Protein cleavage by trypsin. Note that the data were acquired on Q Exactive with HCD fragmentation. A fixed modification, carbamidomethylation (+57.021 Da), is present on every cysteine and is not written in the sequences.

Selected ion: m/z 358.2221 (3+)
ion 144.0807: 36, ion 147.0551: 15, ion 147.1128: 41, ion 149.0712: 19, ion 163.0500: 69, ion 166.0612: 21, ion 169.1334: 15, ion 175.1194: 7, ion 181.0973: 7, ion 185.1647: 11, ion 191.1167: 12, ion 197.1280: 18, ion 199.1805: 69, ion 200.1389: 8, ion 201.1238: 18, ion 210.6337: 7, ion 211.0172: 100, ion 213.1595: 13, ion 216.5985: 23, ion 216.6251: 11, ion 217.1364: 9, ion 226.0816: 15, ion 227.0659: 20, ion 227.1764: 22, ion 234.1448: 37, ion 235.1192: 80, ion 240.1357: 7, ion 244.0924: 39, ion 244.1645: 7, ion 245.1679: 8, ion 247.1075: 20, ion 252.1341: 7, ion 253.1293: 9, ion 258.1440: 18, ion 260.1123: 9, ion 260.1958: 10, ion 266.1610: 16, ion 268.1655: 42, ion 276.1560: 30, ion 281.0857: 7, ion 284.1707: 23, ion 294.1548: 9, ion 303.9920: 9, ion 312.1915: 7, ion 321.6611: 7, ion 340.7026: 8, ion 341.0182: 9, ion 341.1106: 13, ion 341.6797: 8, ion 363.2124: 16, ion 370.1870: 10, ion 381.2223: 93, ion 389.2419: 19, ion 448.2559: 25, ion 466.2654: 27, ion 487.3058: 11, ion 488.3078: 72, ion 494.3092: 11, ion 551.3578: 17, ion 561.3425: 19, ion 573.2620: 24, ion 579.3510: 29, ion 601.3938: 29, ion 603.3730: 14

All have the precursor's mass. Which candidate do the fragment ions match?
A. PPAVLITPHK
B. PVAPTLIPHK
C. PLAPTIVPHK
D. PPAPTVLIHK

B = PVAPTLIPHK. Matched b and y ions per candidate: 5 for A, 10 for B, 5 for C and 3 for D.

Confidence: almost certain, 99%
Peak assignments: 381.2223 y3+, 488.3078 y9++, 268.1655 b3+, 147.1128 y1+, 579.3510 b6+, 466.2654 b5+, 448.2559 b5-H2O+, 284.1707 y2+, 561.3425 b6-H2O+, 197.1280 b2+, 551.3578 a6+, 363.2124 y3-H2O+, 266.1610 y2-H2O+, 169.1334 a2+, 191.1167 y3++, 494.3092 y4+, 312.1915 PTL internal